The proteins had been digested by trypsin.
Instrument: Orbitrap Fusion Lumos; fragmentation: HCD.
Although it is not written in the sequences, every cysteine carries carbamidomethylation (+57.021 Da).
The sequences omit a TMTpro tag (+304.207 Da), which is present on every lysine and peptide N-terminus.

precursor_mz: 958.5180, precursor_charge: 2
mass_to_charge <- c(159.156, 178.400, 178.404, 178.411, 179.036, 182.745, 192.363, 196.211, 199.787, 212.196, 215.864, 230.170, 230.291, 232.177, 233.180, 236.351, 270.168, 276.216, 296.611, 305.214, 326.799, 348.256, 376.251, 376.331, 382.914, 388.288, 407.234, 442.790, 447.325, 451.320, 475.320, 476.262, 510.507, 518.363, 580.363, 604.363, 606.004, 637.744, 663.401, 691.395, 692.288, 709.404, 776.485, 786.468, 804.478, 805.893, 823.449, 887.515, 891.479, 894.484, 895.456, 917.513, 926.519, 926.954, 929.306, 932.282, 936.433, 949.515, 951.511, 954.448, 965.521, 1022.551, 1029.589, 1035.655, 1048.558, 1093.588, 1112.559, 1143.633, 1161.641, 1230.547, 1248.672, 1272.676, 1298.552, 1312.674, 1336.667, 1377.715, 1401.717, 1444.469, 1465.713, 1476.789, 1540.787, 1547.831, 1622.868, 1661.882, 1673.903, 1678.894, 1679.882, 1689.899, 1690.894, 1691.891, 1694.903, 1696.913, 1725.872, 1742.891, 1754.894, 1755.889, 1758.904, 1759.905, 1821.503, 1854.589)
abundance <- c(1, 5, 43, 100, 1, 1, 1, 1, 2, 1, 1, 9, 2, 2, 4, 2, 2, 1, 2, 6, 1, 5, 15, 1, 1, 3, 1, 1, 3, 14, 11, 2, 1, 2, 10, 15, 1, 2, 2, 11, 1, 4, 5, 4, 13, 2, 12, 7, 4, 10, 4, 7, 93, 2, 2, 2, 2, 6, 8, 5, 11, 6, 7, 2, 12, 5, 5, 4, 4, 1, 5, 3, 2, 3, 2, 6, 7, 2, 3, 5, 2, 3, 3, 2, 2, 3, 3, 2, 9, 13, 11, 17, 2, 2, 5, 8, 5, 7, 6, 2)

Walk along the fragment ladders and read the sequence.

The precursor's neutral mass is 1915.021 Da, given m/z 958.5180 and charge 2+.

y-ion series, C-terminus onward, starting at 19.018 (water plus a proton):
y1 451.320: +432.302 = K(+304.21)
y2 580.363: +129.043 = E
y3 709.404: +129.041 = E
y4 823.449: +114.045 = N
y5 894.484: +71.035 = A
y6 965.521: +71.037 = A
y7 1112.559: +147.038 = M(+15.99)
y9 1312.674: +200.115 = tentatively L/I + S, or T + V, order unknown
y11 1540.787: +228.113 = tentatively D + L/I, or E + V, or M + P, order unknown
Interval from the last y ion to the full peptide (MH+): 375.24 = A with the terminal +304.21

b ions in order from the N-terminus, measured from a proton (1.007):
b1 376.251: +375.244 = A with the terminal +304.21
b2 475.320: +99.069 = V
b3 604.363: +129.043 = E
b4 691.395: +87.032 = S
b5 804.478: +113.083 = L/I
b6 951.511: +147.033 = M(+15.99)
b7 1022.551: +71.040 = A
b8 1093.588: +71.037 = A
b10 1336.667: +243.079 = tentatively D + Q, or E + N, order unknown
b11 1465.713: +129.046 = E
Step from the final b ion to the whole peptide (MH+ - H2O): 432.31 = K(+304.21)

Matched to AVESLM[Oxidation]AANEEK, 1915.022 Da calc. The steps do not tell L from I, so the letters chosen there are not shown by the ladders.

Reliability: very strong
Labelled peaks:
tag ion: 305.214
a1: 348.256
b1: 376.251
a2: 447.325
y1: 451.320
b2: 475.320
y2: 580.363
b3: 604.363
a4: 663.401
b4: 691.395
y3: 709.404
a5: 776.485
b5-H2O: 786.468
b5: 804.478
y4: 823.449
b6-CH4SO: 887.515
y5: 894.484
precursor-CH4SO 2+: 926.519
precursor-H2O 2+: 949.515
b6: 951.511
y6: 965.521
b7: 1022.551
b8-CH4SO: 1029.589
y7-CH4SO: 1048.558
b8: 1093.588
y7: 1112.559
b9-CH4SO: 1143.633
y8-CH4SO: 1161.641
y9-CH4SO: 1248.672
b10-CH4SO: 1272.676
y9: 1312.674
b10: 1336.667
y10-CH4SO: 1377.715
b11-CH4SO: 1401.717
b11: 1465.713
y11-CH4SO: 1476.789
y11: 1540.787